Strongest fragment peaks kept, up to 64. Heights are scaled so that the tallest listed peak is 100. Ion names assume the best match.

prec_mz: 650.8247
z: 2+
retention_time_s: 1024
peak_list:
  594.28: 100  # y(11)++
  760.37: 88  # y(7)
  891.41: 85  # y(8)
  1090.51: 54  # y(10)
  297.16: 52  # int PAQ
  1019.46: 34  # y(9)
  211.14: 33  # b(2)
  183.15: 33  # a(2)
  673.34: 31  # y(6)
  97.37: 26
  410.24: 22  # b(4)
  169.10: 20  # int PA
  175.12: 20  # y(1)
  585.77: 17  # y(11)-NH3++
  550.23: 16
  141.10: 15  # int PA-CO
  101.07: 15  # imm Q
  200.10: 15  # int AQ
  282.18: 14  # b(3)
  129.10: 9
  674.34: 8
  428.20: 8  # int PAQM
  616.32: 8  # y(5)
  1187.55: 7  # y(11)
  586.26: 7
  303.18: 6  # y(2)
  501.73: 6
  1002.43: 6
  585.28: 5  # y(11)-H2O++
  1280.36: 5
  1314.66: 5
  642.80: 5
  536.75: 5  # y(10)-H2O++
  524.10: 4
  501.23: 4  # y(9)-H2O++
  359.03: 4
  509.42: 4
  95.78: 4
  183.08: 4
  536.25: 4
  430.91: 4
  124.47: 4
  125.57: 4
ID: LPAQMSGGQQQR
P(correct): 0.99
Also possible: nothing close
Bonds covered: 9 of 11
Measured neutral mass: 1299.635 Da

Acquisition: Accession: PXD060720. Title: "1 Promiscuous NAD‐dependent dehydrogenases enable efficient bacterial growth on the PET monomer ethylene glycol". The material is from Paracoccus denitrificans SD1. Sample conditions: material: cells. enzyme=trypsin. Acquired on Orbitrap Exploris 480 with HCD.